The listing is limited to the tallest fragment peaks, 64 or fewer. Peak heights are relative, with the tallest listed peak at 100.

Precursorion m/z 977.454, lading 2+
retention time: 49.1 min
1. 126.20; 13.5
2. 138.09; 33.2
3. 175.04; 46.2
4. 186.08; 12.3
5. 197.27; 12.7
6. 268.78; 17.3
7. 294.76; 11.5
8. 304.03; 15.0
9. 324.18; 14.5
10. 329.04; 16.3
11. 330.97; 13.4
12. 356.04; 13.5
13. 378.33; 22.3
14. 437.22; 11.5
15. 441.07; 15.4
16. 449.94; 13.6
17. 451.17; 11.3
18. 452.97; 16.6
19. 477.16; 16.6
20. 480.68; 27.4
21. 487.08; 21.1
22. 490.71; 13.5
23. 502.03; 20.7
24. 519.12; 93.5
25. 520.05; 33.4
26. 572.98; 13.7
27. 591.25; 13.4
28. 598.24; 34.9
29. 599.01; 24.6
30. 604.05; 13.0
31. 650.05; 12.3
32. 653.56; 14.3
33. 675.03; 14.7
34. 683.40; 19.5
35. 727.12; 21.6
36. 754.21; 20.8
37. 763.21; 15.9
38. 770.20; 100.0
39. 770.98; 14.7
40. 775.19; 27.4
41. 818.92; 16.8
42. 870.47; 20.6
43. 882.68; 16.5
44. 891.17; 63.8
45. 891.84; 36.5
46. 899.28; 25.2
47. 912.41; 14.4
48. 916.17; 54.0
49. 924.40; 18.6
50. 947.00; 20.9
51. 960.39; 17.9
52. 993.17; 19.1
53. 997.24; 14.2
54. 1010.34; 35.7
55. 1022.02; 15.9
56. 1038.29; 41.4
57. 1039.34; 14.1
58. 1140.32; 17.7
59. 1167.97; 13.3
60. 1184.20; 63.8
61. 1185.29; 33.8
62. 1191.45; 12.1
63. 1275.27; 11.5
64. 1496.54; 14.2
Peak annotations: {"175.04": "y1", "304.03": "y2", "519.12": "y4", "916.17": "y8", "1184.20": "y11", "650.05": "y12++", "891.17": "y17++", "329.04": "b4", "598.24": "b6", "770.20": "b8", "924.40": "b10", "1038.29": "b11", "502.03": "y4-NH3", "899.28": "y8-NH3", "520.05": "y4 iso1", "1039.34": "b11 iso1", "1185.29": "y11 iso1"}
ID: GDVGIRGDPGNPGQDSQER
ID confidence: 0.99
PTMs: none
Monoisotopic mass: 1952.8936 Da
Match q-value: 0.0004
Protein match: Collagen alpha-3(VI) chain (COL6A3, P12111)
Residues: 2149-2167
Protein's organism: Homo sapiens
Precursor neutral mass: 1952.893 Da

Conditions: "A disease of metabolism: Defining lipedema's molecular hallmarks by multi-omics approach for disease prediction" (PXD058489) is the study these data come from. This sample is of Homo sapiens origin. Conditions of this sample: run type: fraction series; material: subcutaneous adipose tissue; fraction: gel slice 1. Protease used: trypsin. Spectra were acquired on Orbitrap Fusion Lumos. Fragment masses are of low resolution, good to about 0.5 m/z.